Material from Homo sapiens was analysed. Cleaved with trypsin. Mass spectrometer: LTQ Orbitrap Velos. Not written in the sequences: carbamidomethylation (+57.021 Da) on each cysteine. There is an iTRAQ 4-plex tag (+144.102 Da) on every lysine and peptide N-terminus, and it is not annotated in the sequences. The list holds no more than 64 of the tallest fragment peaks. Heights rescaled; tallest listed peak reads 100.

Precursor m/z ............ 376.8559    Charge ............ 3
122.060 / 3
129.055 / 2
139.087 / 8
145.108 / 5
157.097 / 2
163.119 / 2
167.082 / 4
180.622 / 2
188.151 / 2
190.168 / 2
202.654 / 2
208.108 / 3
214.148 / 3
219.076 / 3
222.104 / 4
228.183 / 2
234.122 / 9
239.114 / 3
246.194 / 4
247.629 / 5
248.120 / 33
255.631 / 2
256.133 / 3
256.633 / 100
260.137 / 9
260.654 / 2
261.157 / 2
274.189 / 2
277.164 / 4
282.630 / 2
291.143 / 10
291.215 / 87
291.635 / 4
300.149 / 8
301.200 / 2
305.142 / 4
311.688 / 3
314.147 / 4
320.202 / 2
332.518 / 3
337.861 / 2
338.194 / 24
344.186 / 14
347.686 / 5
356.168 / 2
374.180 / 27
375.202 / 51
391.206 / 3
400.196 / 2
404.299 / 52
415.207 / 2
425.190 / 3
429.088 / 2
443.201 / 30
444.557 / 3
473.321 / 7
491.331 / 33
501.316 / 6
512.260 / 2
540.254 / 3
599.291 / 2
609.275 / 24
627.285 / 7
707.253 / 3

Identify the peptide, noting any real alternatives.
1. DNS(ph)PSLK | 0.99

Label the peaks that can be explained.
cleaved tag 145.108; y2^2 202.654; b1 260.137; y1-NH3 274.189; y1 291.215; b2-H2O 356.168; b2 374.180; y2 404.299; b3-H3PO4 443.201; y3-H2O 473.321; y3 491.331; b4-H3PO4 540.254; b5-H3PO4 627.285; b5-H2O 707.253

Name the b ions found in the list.
b1 and b2.

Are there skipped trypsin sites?
It has none.